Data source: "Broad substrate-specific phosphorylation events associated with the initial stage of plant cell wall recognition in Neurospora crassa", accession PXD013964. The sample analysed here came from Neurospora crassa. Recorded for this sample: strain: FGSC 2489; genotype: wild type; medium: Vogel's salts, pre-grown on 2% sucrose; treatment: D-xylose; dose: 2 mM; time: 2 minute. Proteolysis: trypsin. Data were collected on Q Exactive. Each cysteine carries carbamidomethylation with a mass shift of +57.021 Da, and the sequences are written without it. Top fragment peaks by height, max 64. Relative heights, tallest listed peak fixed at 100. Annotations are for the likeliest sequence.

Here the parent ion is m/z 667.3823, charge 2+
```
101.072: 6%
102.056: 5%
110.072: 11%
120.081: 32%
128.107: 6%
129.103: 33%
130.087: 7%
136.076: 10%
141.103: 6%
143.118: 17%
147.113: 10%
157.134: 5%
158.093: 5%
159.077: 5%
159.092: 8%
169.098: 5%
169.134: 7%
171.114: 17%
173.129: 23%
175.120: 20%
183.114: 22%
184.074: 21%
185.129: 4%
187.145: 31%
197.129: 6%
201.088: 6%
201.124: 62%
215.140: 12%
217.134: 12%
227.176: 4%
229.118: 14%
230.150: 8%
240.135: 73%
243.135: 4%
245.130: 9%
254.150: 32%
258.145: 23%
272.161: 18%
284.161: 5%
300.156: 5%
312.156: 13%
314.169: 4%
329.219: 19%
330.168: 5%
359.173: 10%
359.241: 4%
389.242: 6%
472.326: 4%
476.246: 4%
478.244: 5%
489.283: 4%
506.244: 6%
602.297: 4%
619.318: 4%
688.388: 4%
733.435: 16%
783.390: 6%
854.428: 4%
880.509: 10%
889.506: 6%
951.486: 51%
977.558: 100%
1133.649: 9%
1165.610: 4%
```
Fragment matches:
120.081: F immonium
157.134: int(LA-CO)
158.093: y1-NH3
159.077: int(TG)
169.134: int(VP-CO)
173.129: a2
175.120: y1
183.114: b2-H2O
185.129: int(LA)
197.129: int(VP)
201.124: b2
217.134: int(PF-CO)
227.176: int(LL)
230.150: a3
240.135: b3-H2O
245.130: int(PF)
254.150: int(GVP)
258.145: b3
359.173: int(PFN)
359.241: y3
472.326: y4
489.283: y8²⁺
506.244: int(PFNF)
733.435: y6
880.509: y7
977.558: y8
1133.649: y10
Matches:
1. VTGVPFNFLLAR	0.99
Formula: C64H100N16O15
Calculated mass: 1332.7554 Da
Precursor error: -4.0 ppm
Explained intensity: 56%
Protein match: DNA polymerase (pold-1, Q1K845)
Location: 533-544
Organism: Neurospora crassa
Measured neutral mass: 1332.750 Da
Order not fixed by the main ion series: V1-T2, N7-F8, L10-A11